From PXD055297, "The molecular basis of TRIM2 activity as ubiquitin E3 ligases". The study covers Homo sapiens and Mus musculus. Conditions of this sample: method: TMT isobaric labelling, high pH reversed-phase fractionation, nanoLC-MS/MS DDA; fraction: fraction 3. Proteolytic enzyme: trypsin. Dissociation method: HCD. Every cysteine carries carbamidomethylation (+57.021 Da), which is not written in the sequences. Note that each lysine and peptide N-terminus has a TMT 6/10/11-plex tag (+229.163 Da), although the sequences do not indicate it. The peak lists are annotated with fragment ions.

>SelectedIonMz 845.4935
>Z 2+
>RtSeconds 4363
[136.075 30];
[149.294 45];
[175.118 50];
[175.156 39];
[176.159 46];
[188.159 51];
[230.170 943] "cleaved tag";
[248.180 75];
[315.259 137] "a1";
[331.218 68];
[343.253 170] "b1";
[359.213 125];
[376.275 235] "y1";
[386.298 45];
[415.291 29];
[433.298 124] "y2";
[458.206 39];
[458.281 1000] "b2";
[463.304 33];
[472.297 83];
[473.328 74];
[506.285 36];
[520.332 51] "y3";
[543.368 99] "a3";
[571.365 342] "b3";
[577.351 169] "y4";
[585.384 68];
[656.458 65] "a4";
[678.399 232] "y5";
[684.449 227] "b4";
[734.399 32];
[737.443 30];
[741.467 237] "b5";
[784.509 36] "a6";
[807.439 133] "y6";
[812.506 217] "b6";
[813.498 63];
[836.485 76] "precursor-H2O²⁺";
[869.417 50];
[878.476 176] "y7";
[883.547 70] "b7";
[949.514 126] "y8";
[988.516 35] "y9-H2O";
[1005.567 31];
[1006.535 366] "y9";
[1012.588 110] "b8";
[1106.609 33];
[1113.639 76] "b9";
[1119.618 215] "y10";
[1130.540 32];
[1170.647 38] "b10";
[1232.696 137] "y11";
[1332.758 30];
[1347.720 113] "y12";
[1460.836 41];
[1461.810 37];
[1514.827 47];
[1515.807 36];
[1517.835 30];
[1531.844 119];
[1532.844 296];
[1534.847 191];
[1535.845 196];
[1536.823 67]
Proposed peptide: LDILGAAETGSGK
How sure: near certain, 99%
Modifications: only the fixed ones
Calculated mass: 1688.9714 Da
Precursor mass error: +0.6 ppm
Explained intensity: 72%
Backbone bonds with an ion: 12 of 12
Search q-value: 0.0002
Neutral mass: 1688.972 Da